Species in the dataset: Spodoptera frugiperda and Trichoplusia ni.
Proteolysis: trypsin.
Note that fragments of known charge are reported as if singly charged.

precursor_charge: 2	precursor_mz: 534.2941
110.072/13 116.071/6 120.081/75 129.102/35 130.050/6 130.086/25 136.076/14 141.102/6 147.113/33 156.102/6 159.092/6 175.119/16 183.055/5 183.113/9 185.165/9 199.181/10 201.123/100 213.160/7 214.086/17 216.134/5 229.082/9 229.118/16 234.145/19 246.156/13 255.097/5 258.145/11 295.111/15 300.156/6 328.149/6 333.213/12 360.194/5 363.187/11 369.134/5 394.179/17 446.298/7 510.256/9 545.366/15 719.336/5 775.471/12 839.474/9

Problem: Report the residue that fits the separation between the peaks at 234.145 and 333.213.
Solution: Peak-to-peak difference 99.068; matches valine (V), residue mass 99.068.

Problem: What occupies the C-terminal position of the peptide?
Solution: Lysine (K)

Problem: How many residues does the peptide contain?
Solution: Its length is 9 residues.

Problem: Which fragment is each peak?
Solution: imm. F at 120.081; y1-H2O at 129.102; y1-NH3 at 130.086; y1 at 147.113; int. VL-CO at 185.165; a2 at 201.123; int. VL at 213.160; y2-H2O at 216.134; b2 at 229.118; y2 at 234.145; int. FM[Oxidation] at 295.111; y3 at 333.213; int. M[Oxidation]VL at 360.194; int. FM[Oxidation]V at 394.179; y4 at 446.298; y5 at 545.366; y7-CH4SO at 775.471; y7 at 839.474

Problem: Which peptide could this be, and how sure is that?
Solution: DIFM[Oxidation]VLVSK - 99%

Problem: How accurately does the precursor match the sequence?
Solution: By calculation the m/z is 534.2939, which means an error of +0.4 ppm.

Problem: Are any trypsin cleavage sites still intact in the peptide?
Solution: No missed sites.

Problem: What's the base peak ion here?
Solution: The ion at m/z 201.123 is a2, corresponding to the first 2 residues (DI), charge 1+, minus CO.